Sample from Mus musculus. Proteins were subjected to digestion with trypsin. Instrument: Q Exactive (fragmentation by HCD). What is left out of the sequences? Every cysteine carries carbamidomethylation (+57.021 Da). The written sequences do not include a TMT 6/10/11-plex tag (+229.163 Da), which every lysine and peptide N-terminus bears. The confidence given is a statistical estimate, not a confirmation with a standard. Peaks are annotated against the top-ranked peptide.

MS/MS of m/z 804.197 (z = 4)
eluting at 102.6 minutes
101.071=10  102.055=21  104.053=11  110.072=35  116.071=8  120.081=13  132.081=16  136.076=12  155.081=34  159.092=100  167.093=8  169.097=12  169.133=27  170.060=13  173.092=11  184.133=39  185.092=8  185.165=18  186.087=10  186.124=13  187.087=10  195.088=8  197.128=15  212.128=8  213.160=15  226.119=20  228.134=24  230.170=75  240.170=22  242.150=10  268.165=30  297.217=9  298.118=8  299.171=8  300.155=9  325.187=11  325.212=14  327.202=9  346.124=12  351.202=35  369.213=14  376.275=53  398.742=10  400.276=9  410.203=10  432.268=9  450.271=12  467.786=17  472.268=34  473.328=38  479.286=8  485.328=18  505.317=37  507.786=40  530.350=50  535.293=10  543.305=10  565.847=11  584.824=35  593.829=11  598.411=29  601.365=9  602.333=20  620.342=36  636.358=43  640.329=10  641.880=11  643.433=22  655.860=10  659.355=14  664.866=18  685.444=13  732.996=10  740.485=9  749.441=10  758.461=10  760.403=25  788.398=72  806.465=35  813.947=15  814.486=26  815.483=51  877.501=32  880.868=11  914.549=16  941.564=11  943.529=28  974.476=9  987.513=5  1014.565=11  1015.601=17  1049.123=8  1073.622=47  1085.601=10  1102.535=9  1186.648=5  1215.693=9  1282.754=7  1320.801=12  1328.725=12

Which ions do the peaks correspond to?
376.275 (y_1) | 505.317 (y_2) | 636.358 (y_3) | 749.441 (y_4) | 806.465 (y_5) | 877.501 (y_6) | 1073.622 (y_8) | 1215.693 (y_10) | 485.328 (b_3) | 598.411 (b_4) | 685.444 (b_5) | 814.486 (b_6) | 943.529 (b_7) | 1014.565 (b_8) | 1085.601 (b_9) | 1186.648 (b_10) | 1328.725 (b_12) | 664.866 (y_11-H2O^2+) | 813.947 (y_15-H2O^2+) | 228.134 (GAV internal) | 242.150 (AVA internal) | 268.165 (APV internal) | 299.171 (IQG internal) | 325.187 (PVAG internal) | 346.124 (SEE internal) | 101.071 (Imm-Q) | 102.055 (Imm-E) | 104.053 (Imm-M) | 230.170 (whole tag)

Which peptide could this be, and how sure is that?
GVVISEEAATAAIQGAVAMAAPVAGLMEK (confident)

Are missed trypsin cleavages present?
The peptide contains none.

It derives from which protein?
(E3-independent) E2 ubiquitin-conjugating enzyme UBE2O (Ube2o, Q6ZPJ3), residues 770 to 798.

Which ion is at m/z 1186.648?
m/z 1186.648 is identified as b_10, representing the first 10 residues (GVVISEEAAT), charge 1+.